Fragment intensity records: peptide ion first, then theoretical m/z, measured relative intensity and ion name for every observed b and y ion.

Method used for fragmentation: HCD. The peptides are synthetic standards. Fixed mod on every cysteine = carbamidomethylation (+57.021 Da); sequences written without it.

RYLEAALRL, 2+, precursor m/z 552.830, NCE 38
132.102 10 y1
272.184 4 y5^2
281.653 3 b4^2
288.203 9 y2
317.171 4 b5^2
320.172 6 b2
352.690 3 b6^2
401.287 4 y3
409.232 1 b7^2
433.256 8 b3
472.324 6 y4
487.283 31 b8^2
543.361 39 y5
562.298 46 b4
633.336 49 b5
672.404 49 y6
704.373 100 b6
785.488 31 y7
817.457 43 b7
948.551 35 y8

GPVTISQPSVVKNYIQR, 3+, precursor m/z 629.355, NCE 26
155.081 27 b2
175.119 4 y1
254.150 14 b3
303.178 1 y2
355.198 9 b4
416.262 1 y3
468.282 3 b5
510.303 1 y8^2
553.819 1 y9^2
579.325 2 y4
602.346 35 y10^2
666.375 4 y11^2
683.372 2 b7
693.368 7 y5
709.891 70 y12^2
766.433 43 y13^2
792.443 2 b15^2
816.957 100 y14^2
821.463 4 y6
866.491 27 y15^2
920.531 4 y7
1019.600 1 y8
1106.632 1 y9
1203.684 13 y10
1418.775 1 y12

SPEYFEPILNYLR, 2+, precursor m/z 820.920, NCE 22
175.119 6 y1
185.092 10 b2
288.203 4 y2
314.135 29 b3
444.769 1 y7^2
451.266 6 y3
477.198 33 b4
565.309 9 y4
624.266 29 b5
664.356 2 y10^2
678.393 8 y5
728.877 4 y11^2
753.309 61 b6
777.404 11 y12^2
791.477 3 y6
850.362 1 b7
888.530 100 y7
963.446 4 b8
1017.573 39 y8
1076.530 4 b9
1164.641 38 y9
1190.573 2 b10
1327.704 13 y10
1353.636 1 b11
1456.747 5 y11
1466.720 2 b12

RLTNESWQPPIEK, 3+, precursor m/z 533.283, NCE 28
147.113 4 y1
243.650 1 y4^2
270.192 1 b2
276.155 3 y2
292.176 14 y5^2
307.666 3 b5^2
351.182 3 b6^2
356.205 1 y6^2
371.240 2 b3
389.239 2 y3
444.222 3 b7^2
449.245 2 y7^2
485.283 9 b4
486.292 12 y4
508.251 1 b8^2
556.778 1 b9^2
583.345 100 y5
605.304 1 b10^2
614.326 26 b5
661.846 1 b11^2
664.828 1 y11^2
701.358 50 b6
711.404 9 y6
726.367 1 b12^2
887.437 15 b7
897.483 5 y7
984.515 1 y8
1015.496 6 b8